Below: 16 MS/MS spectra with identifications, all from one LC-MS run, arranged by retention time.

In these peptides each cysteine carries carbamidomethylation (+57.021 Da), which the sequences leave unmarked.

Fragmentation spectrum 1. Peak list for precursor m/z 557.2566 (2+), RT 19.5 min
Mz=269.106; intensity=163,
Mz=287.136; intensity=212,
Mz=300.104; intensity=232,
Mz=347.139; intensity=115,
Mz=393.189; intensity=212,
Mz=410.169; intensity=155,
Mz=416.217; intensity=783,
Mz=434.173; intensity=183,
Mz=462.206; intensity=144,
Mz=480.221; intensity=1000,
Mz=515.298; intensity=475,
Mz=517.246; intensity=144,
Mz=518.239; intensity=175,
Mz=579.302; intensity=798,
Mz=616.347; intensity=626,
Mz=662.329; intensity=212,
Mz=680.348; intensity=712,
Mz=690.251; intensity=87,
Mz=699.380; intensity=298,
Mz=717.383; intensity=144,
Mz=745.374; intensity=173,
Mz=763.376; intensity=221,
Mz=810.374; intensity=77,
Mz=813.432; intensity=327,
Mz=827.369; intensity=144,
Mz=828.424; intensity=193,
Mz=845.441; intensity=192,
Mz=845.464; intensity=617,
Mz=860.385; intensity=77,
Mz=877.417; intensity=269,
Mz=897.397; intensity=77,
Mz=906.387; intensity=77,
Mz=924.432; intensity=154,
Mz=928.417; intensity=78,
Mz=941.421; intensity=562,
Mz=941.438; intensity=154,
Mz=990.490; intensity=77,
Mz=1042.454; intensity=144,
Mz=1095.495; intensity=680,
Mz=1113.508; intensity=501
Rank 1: ATNM(ox)TVSAM(ox)R, 99%
Stretches of unproven order: A8-R10
Ion assignments: y3 393.19 | y4 480.22 | y5 579.30 | y6 680.35 | y7 827.37 | y8 941.42 | y9 1042.45 | b3 287.14 | b4 434.17 | y4-18 462.21 | y5-64 515.30 | y6-64 616.35 | y6-18 662.33 | y7-64 763.38 | y8-64 877.42 | precursor 1113.51

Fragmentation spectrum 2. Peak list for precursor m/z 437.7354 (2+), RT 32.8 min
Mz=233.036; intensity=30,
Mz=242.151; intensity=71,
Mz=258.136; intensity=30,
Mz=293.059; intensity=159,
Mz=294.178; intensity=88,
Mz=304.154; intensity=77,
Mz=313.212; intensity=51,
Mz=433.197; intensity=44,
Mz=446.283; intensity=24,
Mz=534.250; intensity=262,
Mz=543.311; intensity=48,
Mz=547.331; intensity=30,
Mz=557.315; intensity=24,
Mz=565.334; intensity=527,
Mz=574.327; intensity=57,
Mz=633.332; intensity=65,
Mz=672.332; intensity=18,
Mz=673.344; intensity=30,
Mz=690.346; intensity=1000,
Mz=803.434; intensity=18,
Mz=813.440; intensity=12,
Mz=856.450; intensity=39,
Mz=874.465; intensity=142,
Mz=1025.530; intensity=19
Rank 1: ALGVTEER, 99%
Stretches of unproven order: E6-R8
Ion assignments: y3 433.20 | y4 534.25 | y5 633.33 | y6 690.35 | y7 803.43 | b3 242.15 | y6-18 672.33 | precursor 874.47

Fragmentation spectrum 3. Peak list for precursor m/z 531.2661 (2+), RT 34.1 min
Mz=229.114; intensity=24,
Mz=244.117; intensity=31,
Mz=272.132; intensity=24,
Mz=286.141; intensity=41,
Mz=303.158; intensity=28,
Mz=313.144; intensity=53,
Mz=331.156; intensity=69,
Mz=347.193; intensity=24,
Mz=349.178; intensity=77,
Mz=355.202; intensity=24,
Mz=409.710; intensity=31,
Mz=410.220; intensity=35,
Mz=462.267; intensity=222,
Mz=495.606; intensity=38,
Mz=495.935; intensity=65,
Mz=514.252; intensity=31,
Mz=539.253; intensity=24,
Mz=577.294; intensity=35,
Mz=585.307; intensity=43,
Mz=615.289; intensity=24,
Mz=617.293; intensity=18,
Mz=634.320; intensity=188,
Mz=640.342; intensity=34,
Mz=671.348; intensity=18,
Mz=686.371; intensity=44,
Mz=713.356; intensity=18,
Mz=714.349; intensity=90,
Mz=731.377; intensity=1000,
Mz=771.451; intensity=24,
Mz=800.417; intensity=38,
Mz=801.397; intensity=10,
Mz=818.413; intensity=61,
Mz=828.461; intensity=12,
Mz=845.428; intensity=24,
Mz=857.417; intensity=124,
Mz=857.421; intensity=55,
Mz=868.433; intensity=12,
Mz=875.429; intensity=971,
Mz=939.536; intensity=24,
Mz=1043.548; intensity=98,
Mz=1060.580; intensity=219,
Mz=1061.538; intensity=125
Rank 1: SVGSPGDISSR, 99%
Stretches of unproven order: S1-V2, S9-R11
Ion assignments: y3 349.18 | y4 462.27 | y5 577.29 | y6 634.32 | y7 731.38 | y8 818.41 | y8^2 409.71 | y9 875.43 | b4 331.16 | b8 713.36 | y6-17 617.29 | y7-17 714.35 | y9-18 857.42 | int GDI 286.14

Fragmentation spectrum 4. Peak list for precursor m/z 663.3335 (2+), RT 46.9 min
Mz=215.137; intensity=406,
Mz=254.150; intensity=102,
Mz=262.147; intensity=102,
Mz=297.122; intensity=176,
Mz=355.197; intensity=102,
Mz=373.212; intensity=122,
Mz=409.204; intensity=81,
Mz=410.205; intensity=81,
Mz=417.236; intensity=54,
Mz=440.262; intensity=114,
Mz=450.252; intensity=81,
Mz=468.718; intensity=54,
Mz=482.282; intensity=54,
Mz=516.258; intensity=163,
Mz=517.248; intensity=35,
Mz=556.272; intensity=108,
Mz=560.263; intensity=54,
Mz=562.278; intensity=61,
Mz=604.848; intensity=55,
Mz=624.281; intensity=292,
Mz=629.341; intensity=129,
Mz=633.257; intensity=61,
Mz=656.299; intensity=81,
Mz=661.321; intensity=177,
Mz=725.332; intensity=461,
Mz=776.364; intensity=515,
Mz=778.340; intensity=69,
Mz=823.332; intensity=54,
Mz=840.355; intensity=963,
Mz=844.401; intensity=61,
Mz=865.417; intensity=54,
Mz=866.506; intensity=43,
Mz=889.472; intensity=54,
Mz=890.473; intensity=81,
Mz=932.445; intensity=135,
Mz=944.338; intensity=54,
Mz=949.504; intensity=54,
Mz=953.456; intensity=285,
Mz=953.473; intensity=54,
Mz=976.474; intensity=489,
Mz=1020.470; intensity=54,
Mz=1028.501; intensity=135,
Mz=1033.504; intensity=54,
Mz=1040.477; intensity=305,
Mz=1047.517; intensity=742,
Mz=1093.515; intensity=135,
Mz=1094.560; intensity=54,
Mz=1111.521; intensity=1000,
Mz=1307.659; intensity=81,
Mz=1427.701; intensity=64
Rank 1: TIASLDTSQM(ox)SR, 90%
Stretches of unproven order: T1-I2, S8-M10, S11-R12
Ion assignments: y2 262.15 | y5 624.28 | y6 725.33 | y7 840.36 | y8 953.46 | y9 1040.48 | y10 1111.52 | b2 215.14 | b4 373.21 | y7-64 776.36 | y7-17 823.33 | y8-17^2 468.72 | y9-64 976.47 | y10-64 1047.52 | y10-18 1093.52 | b4-18 355.20

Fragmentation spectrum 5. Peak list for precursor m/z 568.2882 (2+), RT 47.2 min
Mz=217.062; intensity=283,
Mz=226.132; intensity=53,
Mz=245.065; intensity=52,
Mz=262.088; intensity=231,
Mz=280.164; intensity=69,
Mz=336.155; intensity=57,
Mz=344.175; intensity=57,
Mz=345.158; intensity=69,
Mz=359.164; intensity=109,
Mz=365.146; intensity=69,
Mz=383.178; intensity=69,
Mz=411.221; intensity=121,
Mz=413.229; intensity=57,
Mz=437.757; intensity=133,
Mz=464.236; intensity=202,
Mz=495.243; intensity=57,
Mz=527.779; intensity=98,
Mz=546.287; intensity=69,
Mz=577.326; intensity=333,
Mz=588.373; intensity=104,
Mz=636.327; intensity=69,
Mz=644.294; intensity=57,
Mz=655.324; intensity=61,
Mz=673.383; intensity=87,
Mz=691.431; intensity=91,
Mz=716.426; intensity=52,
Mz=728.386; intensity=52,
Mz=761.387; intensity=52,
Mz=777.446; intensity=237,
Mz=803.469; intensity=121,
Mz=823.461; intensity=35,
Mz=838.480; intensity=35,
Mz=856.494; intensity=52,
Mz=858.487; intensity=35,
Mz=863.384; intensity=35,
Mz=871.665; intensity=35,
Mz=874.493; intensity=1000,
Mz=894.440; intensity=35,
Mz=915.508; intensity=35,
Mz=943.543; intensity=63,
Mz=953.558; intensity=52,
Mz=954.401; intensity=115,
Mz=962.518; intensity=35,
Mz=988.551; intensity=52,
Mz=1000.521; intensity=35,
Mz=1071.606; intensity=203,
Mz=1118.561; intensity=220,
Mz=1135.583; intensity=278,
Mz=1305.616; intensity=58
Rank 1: M(ox)NPSILTSEK, 90%
Source protein: UDP-glucose ceramide glucosyltransferase-like 1 (uggt2.L, A0A1L8HH73)
Stretches of unproven order: S4-I5, T7-K10
Ion assignments: y4 464.24 | y5 577.33 | y7 777.45 | y8 874.49 | y8^2 437.76 | y9 988.55 | b2 262.09 | y5-18^2 280.16 | y6-17 673.38 | y8-18 856.49 | b2-17 245.07 | b6-17 655.32 | precursor 1135.58

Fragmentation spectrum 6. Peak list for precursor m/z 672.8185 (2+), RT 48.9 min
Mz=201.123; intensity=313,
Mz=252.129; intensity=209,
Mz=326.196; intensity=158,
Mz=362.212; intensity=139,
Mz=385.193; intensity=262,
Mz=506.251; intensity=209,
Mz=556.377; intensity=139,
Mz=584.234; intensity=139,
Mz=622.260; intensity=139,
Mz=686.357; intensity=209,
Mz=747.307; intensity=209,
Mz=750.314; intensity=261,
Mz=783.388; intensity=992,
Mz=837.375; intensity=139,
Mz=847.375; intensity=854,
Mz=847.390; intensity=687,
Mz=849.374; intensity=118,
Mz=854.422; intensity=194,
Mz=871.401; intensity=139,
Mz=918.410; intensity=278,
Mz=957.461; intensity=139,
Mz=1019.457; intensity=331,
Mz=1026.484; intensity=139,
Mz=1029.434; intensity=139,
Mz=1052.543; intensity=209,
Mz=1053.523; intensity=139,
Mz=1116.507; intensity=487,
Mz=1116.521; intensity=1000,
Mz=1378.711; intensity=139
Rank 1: DIPTAPQDM(ox)NAR, 99%
Source protein: Uroplakin-2-like (LOC108696751, A0A8J0TBU3)
Stretches of unproven order: D1-I2, D8-R12
Ion assignments: y5 622.26 | y6 750.31 | y7 847.38 | y8 918.41 | y9 1019.46 | y10 1116.51 | a2 201.12

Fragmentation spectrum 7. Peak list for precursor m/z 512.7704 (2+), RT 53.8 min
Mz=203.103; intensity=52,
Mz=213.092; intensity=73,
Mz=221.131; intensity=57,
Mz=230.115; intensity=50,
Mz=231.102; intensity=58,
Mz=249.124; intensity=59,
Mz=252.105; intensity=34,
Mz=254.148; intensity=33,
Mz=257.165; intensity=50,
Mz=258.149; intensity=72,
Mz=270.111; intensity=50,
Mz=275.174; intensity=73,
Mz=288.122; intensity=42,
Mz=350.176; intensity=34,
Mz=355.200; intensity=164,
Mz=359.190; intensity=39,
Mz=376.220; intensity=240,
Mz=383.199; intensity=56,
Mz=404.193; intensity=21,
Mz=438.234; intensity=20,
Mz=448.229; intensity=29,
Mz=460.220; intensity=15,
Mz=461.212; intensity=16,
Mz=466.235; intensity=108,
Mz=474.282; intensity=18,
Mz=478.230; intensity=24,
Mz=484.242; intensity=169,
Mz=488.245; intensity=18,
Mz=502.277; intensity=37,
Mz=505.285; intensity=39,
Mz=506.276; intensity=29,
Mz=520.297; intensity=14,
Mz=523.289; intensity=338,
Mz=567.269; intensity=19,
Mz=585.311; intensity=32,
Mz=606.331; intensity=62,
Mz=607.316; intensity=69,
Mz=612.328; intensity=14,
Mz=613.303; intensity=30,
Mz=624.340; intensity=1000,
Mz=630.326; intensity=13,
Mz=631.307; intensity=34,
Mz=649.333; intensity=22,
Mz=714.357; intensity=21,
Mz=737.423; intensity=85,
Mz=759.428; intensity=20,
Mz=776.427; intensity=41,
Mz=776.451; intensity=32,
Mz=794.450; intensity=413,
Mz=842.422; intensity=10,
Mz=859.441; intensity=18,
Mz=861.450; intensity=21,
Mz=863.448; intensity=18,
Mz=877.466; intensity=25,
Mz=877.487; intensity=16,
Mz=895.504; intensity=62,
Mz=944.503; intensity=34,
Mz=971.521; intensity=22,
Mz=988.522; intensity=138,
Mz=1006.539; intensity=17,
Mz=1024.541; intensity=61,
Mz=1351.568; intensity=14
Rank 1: ETGLTFTQK, 99%
Stretches of unproven order: Q8-K9
Ion assignments: y2 275.17 | y3 376.22 | y4 523.29 | y5 624.34 | y6 737.42 | y7 794.45 | y8 895.50 | b2 231.10 | b3 288.12 | b6 649.33 | y2-18 257.17 | y2-17 258.15 | y3-17 359.19 | y4-18 505.29 | y4-17 506.28 | y5-18 606.33 | y5-17 607.32 | y7-18 776.43 | y8-18 877.49 | b2-18 213.09 | b3-18 270.11 | b4-18 383.20 | b5-18 484.24 | b6-18 631.31 | a2 203.10 | precursor 1024.54 | int TF-28 221.13 | int TQ 230.12 | int TF 249.12 | int TFT 350.18

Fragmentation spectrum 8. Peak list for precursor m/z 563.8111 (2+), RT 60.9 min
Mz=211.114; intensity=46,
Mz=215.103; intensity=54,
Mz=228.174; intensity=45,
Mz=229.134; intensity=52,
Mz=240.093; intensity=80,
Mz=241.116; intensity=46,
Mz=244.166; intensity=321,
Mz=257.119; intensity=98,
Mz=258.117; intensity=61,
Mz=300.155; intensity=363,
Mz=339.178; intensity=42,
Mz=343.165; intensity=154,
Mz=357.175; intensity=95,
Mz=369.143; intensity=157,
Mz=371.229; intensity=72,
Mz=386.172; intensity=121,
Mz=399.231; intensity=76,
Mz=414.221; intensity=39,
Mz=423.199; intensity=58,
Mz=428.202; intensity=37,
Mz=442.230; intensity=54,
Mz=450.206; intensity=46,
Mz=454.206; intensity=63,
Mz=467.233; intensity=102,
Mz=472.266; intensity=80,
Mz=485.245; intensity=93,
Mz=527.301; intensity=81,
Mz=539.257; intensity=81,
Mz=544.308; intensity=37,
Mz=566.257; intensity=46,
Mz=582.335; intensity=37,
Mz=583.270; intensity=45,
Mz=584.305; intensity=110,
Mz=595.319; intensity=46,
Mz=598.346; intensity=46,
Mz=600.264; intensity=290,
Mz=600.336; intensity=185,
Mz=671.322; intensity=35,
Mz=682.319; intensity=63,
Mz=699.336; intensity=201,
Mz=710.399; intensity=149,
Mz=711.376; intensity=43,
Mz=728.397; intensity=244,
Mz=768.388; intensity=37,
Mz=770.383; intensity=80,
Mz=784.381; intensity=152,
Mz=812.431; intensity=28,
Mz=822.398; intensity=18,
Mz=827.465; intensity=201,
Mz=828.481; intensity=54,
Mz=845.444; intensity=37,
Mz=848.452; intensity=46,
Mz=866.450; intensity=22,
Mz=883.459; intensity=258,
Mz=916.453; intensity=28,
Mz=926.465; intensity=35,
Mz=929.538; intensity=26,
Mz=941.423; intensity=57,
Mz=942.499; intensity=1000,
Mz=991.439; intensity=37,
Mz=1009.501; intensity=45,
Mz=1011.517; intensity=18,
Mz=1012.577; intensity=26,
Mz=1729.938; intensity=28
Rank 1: AIDVQQEVKP, 99%
Source protein: Mitochondrial pyruvate carrier (mpc2.S, Q7ZY14)
Stretches of unproven order: A1-I2, Q6-E7, K9-P10
Ion assignments: y2 244.17 | y5 600.34 | y6 728.40 | y7 827.47 | y8 942.50 | b3 300.16 | b4 399.23 | b7 784.38 | b8 883.46 | y5-18 582.34 | y6-17 711.38 | a4 371.23 | int DV 215.10 | int DVQ 343.17

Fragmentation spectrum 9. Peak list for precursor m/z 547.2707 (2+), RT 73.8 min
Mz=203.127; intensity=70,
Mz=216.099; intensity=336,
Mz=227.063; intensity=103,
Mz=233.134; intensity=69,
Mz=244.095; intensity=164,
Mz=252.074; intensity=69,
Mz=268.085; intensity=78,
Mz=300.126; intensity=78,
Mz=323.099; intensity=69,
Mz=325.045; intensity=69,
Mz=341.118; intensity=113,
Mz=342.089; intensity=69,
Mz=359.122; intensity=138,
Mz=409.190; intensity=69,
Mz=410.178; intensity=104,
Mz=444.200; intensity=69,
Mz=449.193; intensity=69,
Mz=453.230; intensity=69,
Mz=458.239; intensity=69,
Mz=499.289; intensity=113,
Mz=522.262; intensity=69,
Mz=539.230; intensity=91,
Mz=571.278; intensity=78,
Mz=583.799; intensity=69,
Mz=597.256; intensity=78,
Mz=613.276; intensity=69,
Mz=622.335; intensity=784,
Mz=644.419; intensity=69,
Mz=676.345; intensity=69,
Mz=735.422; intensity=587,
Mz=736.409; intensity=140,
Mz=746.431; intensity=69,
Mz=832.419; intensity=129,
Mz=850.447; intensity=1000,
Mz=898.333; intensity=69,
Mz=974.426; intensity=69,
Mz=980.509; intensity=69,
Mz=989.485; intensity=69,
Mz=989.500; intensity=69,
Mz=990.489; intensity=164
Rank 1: NEDLGNYLR, 90%
Source protein: UDP-glucose ceramide glucosyltransferase-like 1 (uggt2.L, A0A1L8HH73)
Stretches of unproven order: N1-E2, G5-R9
Ion assignments: y5 622.34 | y6 735.42 | y7 850.45 | b2 244.10 | b3 359.12 | a2 216.10

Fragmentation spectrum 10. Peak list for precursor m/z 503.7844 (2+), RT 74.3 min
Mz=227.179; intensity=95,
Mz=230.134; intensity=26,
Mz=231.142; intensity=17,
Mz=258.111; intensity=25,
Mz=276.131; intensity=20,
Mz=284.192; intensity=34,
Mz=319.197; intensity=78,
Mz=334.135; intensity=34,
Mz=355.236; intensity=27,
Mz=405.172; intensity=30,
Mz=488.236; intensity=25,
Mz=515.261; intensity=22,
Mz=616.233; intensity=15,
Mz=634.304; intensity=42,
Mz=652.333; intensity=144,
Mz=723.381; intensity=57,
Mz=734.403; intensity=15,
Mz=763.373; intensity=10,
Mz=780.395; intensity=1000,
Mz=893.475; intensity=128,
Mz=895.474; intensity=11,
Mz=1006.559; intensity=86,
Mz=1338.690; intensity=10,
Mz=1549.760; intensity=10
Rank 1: LLGAFGEATK, 99%
Stretches of unproven order: F5-E7, A8-K10
Ion assignments: y3 319.20 | y6 652.33 | y7 723.38 | y8 780.40 | y9 893.48 | b2 227.18 | b3 284.19 | b4 355.24 | y5-17 488.24 | y8-17 763.37 | precursor 1006.56 | int GEA 258.11

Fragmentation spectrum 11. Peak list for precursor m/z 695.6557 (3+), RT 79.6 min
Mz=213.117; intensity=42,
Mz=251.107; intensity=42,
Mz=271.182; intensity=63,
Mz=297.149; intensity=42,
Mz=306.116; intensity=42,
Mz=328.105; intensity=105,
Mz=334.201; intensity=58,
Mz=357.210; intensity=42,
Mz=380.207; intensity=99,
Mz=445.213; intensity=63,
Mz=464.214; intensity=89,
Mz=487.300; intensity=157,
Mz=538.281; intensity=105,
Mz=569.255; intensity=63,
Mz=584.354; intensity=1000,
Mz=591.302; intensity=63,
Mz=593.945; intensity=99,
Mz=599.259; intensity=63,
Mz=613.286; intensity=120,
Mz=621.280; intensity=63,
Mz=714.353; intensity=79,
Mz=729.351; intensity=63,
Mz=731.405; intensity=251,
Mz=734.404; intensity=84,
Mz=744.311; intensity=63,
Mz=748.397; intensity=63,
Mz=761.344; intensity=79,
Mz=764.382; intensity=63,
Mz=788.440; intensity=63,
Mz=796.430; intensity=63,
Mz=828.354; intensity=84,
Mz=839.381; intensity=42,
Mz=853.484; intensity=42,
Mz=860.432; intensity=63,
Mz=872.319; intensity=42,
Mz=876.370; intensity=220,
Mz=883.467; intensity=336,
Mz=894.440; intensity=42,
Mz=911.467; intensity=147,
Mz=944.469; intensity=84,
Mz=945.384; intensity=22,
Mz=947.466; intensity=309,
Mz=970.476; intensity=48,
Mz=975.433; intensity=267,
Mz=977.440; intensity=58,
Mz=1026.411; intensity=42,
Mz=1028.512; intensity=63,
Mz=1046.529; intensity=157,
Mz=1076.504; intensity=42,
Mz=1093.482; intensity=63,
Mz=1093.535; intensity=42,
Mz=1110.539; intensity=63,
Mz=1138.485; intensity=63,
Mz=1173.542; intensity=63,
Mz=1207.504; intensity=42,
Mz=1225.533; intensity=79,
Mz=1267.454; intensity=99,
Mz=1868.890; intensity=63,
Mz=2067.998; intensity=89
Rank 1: LEHM(ox)FSDVYSEM(ox)PAQLR, 90%
Source protein: 2-oxoisovalerate dehydrogenase subunit alpha (bckdha.L, A0A1L8F8Z5)
Stretches of unproven order: L1-S6, A14-R17
Ion assignments: y4 487.30 | y5 584.35 | y6 731.41 | y7 860.43 | y8 947.47 | y9 1110.54 | b6 761.34 | b7 876.37 | b8 975.43 | b9 1138.49 | b10 1225.53 | y2-17 271.18 | y6-17 714.35 | y8-64 883.47 | y9-64 1046.53 | y9-17 1093.48 | y16-18^2 977.44 | b10-18 1207.50

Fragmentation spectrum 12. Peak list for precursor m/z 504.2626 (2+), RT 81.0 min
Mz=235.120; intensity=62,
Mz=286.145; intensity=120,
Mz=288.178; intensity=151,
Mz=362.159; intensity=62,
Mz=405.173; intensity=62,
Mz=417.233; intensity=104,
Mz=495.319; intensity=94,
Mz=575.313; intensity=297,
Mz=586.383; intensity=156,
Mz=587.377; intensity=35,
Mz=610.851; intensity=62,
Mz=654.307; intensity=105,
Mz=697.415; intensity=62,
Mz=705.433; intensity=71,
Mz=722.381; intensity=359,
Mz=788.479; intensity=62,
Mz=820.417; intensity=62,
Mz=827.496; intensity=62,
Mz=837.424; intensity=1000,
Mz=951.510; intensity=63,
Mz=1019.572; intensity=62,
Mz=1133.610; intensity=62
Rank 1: AVDFASELR, 90%
Stretches of unproven order: A1-V2, A5-R9
Ion assignments: y5 575.31 | y6 722.38 | y7 837.42 | b3 286.15

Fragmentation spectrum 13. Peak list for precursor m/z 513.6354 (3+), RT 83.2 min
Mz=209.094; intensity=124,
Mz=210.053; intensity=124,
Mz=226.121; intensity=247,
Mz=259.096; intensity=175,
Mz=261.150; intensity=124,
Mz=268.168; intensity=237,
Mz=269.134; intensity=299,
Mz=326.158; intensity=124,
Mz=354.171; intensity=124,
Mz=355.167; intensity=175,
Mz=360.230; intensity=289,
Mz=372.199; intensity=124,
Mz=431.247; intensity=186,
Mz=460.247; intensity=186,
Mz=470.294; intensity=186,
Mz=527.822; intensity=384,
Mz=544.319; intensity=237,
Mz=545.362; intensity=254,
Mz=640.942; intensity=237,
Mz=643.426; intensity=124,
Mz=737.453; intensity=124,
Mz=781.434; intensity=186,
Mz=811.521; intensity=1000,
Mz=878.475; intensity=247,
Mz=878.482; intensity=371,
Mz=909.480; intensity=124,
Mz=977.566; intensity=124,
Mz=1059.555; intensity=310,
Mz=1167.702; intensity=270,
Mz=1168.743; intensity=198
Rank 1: EELLDKPAVLAVNK, 90%
Stretches of unproven order: P7-A8, V9-A11, V12-K14
Ion assignments: y3 360.23 | y6 643.43 | y8 811.52 | y9^2 470.29 | y10^2 527.82 | y11 1167.70 | b2 259.10 | b3-18 354.17 | b8-18 878.48 | int PAV 268.17

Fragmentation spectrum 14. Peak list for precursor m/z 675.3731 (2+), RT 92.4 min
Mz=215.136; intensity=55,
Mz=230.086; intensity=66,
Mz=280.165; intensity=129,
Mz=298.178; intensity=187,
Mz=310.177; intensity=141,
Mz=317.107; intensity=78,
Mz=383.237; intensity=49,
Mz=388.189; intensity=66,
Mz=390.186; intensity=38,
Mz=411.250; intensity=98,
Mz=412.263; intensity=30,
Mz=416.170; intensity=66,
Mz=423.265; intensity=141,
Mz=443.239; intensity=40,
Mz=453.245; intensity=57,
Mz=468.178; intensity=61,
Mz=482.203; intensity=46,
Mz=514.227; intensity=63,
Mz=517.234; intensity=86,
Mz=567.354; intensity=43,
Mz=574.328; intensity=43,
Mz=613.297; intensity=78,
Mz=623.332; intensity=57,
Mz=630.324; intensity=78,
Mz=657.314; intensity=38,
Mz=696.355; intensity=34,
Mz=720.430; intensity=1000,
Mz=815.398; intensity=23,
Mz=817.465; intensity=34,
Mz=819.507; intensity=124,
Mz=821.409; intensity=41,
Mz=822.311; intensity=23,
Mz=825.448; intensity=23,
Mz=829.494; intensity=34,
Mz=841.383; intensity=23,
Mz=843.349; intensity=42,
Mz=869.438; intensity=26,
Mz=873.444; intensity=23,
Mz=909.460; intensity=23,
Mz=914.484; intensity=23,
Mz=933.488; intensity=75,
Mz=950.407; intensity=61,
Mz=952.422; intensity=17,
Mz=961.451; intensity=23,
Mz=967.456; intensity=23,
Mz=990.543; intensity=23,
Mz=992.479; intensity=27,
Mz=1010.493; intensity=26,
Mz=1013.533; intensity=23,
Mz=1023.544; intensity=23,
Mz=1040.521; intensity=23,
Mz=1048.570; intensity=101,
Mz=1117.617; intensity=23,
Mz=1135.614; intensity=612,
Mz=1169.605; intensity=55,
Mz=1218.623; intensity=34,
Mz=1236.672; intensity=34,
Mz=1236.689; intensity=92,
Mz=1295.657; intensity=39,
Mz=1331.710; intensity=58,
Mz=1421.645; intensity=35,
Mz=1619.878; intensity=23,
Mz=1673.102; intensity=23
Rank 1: ITSDNVPSILYK, 99%
Stretches of unproven order: I1-T2, D4-N5, P7-I9, Y11-K12
Ion assignments: y2 310.18 | y3 423.27 | y6 720.43 | y7 819.51 | y9 1048.57 | y10 1135.61 | b2 215.14 | y11-18 1218.62 | b9-18 909.46 | b10-17 1023.54 | int PSI-18 280.17 | int PSI 298.18 | int SDN 317.11 | int PSILY 574.33

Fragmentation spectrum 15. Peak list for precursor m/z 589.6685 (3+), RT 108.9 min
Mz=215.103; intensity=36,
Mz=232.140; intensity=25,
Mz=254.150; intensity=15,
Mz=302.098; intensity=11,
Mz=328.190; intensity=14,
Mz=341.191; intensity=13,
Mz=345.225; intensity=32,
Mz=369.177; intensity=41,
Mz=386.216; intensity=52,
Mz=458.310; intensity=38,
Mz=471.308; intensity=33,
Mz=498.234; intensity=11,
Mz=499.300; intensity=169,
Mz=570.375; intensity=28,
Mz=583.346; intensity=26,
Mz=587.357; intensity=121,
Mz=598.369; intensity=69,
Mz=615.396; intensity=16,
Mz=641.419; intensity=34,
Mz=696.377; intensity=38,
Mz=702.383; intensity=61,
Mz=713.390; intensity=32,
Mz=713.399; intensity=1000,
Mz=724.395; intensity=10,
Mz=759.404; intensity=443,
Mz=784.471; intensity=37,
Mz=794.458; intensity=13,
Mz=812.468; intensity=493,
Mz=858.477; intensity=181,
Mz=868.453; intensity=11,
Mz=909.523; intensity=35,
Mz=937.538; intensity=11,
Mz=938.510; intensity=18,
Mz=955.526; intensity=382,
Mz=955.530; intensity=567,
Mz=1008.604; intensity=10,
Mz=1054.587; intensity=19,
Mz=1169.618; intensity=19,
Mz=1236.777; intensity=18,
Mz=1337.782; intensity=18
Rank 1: RTGAIVDVPVGDELLGR, 99%
Stretches of unproven order: R1-A4, G16-R17
Ion assignments: y2 232.14 | y3 345.23 | y4 458.31 | y5 587.36 | y6 702.38 | y7 759.40 | y8 858.48 | y9 955.53 | y10 1054.59 | y11 1169.62 | b4 386.22 | b5 499.30 | b6 598.37 | b7 713.39 | b8 812.47 | b9 909.52 | b10 1008.60 | y9-17 938.51 | b7-17 696.38 | b8-18 794.46 | a5 471.31 | a6 570.38 | a8 784.47 | int VD 215.10 | int PVG 254.15 | int GDE 302.10 | int IVD 328.19 | int PVGD 369.18

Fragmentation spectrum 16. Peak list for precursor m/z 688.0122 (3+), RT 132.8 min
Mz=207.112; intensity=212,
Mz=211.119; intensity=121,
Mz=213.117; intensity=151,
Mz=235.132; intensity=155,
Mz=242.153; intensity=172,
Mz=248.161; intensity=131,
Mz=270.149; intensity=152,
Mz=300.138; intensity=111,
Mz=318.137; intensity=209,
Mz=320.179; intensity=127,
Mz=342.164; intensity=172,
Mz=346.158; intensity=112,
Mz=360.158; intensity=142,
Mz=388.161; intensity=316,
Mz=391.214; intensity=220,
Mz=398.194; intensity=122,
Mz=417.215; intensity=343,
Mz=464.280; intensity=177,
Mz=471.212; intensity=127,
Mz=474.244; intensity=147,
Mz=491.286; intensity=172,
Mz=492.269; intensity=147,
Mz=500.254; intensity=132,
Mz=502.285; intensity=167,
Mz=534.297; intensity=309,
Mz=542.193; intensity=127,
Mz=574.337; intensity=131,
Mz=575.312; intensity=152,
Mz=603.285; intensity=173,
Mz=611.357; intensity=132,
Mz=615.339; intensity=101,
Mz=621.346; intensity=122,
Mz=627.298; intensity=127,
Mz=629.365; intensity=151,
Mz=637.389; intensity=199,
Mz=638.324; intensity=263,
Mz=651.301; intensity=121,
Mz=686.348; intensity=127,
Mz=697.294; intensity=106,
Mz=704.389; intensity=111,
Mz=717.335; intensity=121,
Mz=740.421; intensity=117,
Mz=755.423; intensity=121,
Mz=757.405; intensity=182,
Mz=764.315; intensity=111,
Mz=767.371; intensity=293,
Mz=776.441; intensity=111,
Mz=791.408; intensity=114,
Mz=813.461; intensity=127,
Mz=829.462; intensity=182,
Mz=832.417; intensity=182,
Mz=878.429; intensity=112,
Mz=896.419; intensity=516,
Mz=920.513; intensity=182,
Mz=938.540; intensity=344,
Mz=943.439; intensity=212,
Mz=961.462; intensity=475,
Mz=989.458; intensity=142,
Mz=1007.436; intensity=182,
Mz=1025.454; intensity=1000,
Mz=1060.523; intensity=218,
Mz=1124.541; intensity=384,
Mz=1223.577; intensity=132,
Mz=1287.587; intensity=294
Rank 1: FSTVVLQYVEEEM(ox)TAATK, 90%
Stretches of unproven order: F1-V5, L6-Q7, Y8-V9, T14-A16, T17-K18
Ion assignments: y2 248.16 | y5 491.29 | y6 638.32 | y7 767.37 | y8 896.42 | y9 1025.45 | y11 1287.59 | b5 534.30 | y8-64 832.42 | y9-64 961.46 | y9-18 1007.44 | y10-64 1060.52 | b4-18 417.22 | b6-18 629.37 | a2 207.11

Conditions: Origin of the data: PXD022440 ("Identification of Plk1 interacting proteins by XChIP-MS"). Sample organism: Xenopus laevis. Sample details: material: chromatin immunoprecipitate from sperm nuclei replicated in egg extract; extract: formaldehyde cross-linked chromatin immunoprecipitation, in-gel tryptic digest. The peptides result from digestion with trypsin. Instrument for these spectra: TripleTOF 4600.